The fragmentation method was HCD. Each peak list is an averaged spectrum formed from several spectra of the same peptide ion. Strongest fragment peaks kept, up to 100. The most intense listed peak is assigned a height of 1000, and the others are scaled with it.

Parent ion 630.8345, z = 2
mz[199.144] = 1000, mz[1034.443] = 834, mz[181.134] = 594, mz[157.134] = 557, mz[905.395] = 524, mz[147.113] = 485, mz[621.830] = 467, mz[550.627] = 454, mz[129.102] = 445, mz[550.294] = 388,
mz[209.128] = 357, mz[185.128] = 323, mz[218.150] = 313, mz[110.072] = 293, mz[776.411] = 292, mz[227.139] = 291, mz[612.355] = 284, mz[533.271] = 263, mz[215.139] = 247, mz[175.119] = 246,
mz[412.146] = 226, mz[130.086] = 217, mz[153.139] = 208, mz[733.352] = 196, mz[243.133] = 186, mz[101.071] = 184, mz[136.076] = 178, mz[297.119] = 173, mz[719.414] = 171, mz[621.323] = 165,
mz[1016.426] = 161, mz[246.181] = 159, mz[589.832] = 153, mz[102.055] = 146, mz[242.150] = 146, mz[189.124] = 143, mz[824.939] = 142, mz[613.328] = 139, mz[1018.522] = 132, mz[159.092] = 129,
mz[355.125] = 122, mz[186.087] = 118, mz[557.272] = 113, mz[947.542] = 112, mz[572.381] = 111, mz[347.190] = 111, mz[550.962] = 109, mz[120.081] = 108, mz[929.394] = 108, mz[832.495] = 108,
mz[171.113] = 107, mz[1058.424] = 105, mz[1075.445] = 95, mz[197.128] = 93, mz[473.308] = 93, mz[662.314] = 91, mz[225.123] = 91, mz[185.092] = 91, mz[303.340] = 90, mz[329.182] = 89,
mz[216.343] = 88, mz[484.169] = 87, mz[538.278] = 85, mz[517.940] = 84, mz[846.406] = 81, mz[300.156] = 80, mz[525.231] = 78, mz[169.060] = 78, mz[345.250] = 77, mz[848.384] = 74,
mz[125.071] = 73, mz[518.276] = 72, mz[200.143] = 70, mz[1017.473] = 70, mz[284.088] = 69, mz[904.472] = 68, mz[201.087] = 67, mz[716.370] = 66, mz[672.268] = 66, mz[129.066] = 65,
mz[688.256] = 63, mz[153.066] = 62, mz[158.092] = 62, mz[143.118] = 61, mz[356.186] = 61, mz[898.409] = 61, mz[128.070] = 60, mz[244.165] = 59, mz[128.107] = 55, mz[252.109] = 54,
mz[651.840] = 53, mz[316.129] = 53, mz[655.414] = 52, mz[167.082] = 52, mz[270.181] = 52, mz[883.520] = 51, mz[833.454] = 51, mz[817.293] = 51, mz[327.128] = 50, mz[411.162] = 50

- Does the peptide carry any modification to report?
  Yes, the peptide is modified: oxidation on M6.

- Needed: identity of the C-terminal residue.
  Lysine (K).

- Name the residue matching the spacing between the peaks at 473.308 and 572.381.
  A gap of 99.073 fits valine (V), residue mass 99.068.

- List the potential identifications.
  QGQDLM[Oxidation]VQVVK
Estimated confidence: 99%

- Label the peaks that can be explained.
  a1 101.07
y1-H2O 129.10
y1-NH3 130.09
y1 147.11
a2 158.09
b2-NH3 169.06
b2 186.09
y2 246.18
b3-NH3 297.12
y3 345.25
b4-H2O 411.16
b4-NH3 412.15
y4 473.31
b5-NH3 525.23
y5 572.38
prec-H2O++ 621.83
y6-CH4SO 655.41
b6-NH3 672.27
y6 719.41
y7 832.50
y8-CH4SO 883.52
b8-H2O 898.41

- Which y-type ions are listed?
  y1, y2, y3, y4, y5, y6 and y7.

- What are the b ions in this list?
  b2.

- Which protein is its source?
  Ribonuclease G (rng, P0A9J0), residues 99 to 109.

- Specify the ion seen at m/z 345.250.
  At m/z 345.250: y3, corresponding to the last 3 residues (VVK), charge 1+.